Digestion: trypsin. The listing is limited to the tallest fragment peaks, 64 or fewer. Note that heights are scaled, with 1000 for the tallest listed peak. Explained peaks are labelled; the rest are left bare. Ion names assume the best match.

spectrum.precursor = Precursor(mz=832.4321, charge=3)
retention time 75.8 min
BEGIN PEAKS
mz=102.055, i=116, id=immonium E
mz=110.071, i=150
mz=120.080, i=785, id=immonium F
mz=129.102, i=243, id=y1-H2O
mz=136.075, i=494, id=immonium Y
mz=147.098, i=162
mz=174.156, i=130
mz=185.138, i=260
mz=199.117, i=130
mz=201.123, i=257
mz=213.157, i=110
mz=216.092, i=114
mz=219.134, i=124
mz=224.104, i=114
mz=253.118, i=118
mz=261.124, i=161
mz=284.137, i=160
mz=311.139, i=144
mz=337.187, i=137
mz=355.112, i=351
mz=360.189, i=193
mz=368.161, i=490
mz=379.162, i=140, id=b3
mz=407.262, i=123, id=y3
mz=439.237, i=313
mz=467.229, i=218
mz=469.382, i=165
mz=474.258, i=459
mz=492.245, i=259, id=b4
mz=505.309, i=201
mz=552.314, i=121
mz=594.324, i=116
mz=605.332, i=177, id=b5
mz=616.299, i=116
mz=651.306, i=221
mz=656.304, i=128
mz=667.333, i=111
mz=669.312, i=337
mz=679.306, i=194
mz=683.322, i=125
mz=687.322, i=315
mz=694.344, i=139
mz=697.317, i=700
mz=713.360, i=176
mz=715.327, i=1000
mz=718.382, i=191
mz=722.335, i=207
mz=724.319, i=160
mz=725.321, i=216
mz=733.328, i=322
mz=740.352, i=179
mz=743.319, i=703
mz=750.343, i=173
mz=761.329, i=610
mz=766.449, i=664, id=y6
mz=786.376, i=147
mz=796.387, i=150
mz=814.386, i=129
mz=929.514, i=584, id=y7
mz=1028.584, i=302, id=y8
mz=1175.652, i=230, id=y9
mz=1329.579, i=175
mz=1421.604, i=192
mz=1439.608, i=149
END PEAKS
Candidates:
1) YTNLIVGSQESGAFVYPYVIFK - high
PTMs: none
Molecular formula: C120H175N25O33
Calculated mass: 2494.2784 Da
Intensity explained: 25%
Specificity: one end was not made by the enzyme